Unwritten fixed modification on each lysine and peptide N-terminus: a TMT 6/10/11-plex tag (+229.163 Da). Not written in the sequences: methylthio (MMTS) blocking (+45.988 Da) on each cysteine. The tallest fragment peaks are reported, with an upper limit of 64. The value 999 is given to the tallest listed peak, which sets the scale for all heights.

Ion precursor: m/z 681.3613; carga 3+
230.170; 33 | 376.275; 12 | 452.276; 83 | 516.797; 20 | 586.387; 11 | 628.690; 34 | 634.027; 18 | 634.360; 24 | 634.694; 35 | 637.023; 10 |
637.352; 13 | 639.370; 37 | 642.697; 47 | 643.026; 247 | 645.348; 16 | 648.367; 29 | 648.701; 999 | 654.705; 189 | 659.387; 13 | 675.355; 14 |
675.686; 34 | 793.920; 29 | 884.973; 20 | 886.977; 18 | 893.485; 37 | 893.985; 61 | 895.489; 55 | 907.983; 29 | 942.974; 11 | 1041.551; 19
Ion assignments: y1 (376.275), y3 (634.360), y5^2 (452.276), y6^2 (516.797), y8^2 (645.348), b3 (586.387), b7-98 (1041.551), parent-98^3 (648.701), parent-18^3 (675.355), parent-17^3 (675.686), cleaved tag (230.170)
Peptide candidates:
1) VTRS(+79.97)QEELREEK, 95%
Molecular formula: C77[13C]8H147N22[15N]2O31P; Calculated mass: 2041.0611 Da; Precursor mass error: +0.5 ppm; Explained intensity: 58%; Bond coverage: 6 of 11; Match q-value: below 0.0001; Protein match: Afadin (Afdn, Q9QZQ1); Position in protein: 1272-1283; Species: Mus musculus; Order taken from the database: V1-R3, Q5-E6, L8-R9

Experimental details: The sample analysed here came from Mus musculus. The protease used was trypsin. Mass spectrometer used: Orbitrap Fusion Lumos.